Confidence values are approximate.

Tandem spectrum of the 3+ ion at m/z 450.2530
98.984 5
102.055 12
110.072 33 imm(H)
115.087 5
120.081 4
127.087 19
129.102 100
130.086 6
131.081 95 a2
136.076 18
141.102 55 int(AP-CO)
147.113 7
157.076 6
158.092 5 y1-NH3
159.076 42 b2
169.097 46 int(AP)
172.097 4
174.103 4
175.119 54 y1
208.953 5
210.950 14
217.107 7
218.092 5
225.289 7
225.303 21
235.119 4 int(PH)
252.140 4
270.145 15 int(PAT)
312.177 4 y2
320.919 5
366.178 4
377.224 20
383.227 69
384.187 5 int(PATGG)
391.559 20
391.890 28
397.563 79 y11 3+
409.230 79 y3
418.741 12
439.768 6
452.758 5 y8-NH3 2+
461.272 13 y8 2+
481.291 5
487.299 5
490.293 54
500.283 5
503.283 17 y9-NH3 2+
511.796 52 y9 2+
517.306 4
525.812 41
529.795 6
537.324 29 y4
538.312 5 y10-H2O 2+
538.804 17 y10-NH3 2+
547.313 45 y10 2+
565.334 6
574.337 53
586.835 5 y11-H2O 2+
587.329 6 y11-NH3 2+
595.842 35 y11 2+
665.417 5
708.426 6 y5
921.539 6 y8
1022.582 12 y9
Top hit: SAPATGGVK[+43.0058]KPHR
Estimated probability: 85%
Other contenders: none found
Modifications: carbamylation on K9 | Elemental formula: C57H97N21O17 | Calculated monoisotopic mass: 1347.7371 Da | Matched intensity: 56% | Bond coverage: 9 of 12 | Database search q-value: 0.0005 | Precursor neutral mass: 1347.737 Da | Residues the ladder does not order: S1-A2, G6-V8

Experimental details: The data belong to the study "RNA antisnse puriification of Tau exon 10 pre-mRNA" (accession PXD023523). Organism: Homo sapiens. Sample conditions: strain: SH-SY5Y; material: cells; genotype: stably expressing Tau minigene; treatment: GAPDH mRNA probe pull-down (control); extract: RNA antisense purification after UV crosslinking. The digesting enzyme was trypsin. These are HCD spectra acquired on Q Exactive HF.